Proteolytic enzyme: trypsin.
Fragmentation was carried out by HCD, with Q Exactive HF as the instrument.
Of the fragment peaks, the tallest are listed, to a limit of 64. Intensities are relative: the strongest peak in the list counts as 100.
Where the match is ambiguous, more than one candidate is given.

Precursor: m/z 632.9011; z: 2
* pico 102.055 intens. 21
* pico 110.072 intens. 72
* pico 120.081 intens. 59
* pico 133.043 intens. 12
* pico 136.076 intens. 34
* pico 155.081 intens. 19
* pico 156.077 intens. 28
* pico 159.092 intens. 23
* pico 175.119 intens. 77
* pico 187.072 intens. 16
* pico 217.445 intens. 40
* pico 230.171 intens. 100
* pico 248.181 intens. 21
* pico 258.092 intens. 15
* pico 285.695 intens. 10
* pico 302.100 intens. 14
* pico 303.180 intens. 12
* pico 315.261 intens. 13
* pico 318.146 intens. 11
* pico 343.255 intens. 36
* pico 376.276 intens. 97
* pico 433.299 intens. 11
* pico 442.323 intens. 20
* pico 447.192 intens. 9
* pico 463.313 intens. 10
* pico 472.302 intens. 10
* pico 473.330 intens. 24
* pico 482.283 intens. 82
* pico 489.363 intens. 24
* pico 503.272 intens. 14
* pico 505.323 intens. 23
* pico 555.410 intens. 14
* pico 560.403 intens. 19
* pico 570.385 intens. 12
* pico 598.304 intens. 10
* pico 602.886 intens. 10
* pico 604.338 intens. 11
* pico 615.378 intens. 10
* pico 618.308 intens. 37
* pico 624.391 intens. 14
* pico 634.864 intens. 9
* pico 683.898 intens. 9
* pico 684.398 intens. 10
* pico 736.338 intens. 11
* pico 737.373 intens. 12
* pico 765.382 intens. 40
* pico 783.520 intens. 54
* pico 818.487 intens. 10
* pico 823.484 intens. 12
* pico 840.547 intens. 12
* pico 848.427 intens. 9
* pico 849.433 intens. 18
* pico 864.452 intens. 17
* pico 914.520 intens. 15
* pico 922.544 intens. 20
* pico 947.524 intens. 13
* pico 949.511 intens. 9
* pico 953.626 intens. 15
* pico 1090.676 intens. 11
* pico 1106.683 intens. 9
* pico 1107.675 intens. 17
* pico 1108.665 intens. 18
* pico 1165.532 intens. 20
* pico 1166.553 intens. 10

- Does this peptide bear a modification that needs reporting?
  Yes. Present: a TMT 6/10/11-plex tag on the N-terminus.

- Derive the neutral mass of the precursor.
  First m/z − 1.00728, then × 2: 1263.788 Da.

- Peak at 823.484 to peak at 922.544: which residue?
  The spacing comes out at 99.060. That corresponds to valine (V), residue mass 99.068.

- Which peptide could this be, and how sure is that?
  (tmt)-LVLLDGIHR (confident, 99%)

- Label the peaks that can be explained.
  230.171 tag ion, 482.283 y4, 175.119 y1, 110.072 H immonium, 783.520 b5, 343.255 b1, 922.544 y8, 442.323 b2, 953.626 b7, 555.410 b3, 624.391 precursor-NH3²⁺, 315.261 a1, 840.547 b6, 823.484 y7, 1090.676 b8

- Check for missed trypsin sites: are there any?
  No missed sites.